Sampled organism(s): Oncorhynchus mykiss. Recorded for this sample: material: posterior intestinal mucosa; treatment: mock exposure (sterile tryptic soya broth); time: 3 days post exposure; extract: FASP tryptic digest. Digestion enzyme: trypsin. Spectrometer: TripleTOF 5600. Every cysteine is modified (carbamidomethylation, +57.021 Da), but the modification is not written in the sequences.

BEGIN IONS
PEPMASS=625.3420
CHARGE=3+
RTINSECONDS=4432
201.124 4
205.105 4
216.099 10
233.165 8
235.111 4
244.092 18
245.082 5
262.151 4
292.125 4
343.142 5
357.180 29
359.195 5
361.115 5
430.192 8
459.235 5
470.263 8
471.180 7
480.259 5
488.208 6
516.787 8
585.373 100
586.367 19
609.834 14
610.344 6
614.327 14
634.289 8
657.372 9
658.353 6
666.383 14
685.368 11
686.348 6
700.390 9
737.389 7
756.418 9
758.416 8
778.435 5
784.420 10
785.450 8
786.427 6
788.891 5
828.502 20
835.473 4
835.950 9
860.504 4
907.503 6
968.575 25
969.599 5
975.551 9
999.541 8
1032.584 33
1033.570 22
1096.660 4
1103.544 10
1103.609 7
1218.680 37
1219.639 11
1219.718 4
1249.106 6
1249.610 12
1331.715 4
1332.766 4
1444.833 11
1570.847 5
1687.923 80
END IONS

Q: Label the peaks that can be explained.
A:
mz,ion
585.37,y5
1687.92,y14
1218.68,y10
1032.58,y9
357.18,int NEL
828.50,y7
244.09,int NE
666.38,y11^2
609.83,y10^2
1444.83,y12
216.10,int NE-CO
700.39,y6
657.37,y11-H2O^2
835.95,y14-NH3^2
975.55,y8
470.26,int NELL
516.79,y9^2
430.19,b4
778.44,y13-H2O^2
201.12,int LS
835.47,y14-H2O^2
262.15,y2

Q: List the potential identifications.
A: SVNELLWGFKDPLLSR
Certainty: 99%